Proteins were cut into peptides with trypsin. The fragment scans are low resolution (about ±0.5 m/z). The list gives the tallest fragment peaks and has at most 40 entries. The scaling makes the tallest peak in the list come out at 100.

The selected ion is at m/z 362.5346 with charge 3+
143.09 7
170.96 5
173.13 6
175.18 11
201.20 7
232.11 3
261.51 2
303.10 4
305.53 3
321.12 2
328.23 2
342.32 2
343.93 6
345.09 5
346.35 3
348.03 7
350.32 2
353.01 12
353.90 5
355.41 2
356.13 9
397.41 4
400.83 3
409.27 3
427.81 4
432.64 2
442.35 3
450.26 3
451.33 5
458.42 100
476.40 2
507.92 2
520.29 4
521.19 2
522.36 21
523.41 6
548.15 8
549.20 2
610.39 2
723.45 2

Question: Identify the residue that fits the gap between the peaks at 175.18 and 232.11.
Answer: Observed difference: 56.93. Matching residue: glycine (G). Residue mass: 57.02.

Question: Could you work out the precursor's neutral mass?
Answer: 1084.582 Da, obtained as 3 × (m/z − 1.00728).

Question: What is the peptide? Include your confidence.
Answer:
  GIDRPAIMGR - 99%

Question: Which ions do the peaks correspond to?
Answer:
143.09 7 a2+
170.96 5 ?
173.13 6 ?
175.18 11 y1+
201.20 7 ?
232.11 3 y2+
261.51 2 ?
303.10 4 ?
305.53 3 ?
321.12 2 ?
328.23 2 ?
342.32 2 ?
343.93 6 ?
345.09 5 ?
346.35 3 ?
348.03 7 ?
350.32 2 ?
353.01 12 ?
353.90 5 ?
355.41 2 ?
356.13 9 ?
397.41 4 ?
400.83 3 y7++
409.27 3 ?
427.81 4 b8++
432.64 2 ?
442.35 3 b4+
450.26 3 ?
451.33 5 ?
458.42 100 y8++
476.40 2 y4+
507.92 2 ?
520.29 4 ?
521.19 2 ?
522.36 21 b5-NH3+
523.41 6 b5-NH3+ iso1
548.15 8 ?
549.20 2 ?
610.39 2 b6+
723.45 2 b7+

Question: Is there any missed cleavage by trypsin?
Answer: No missed sites.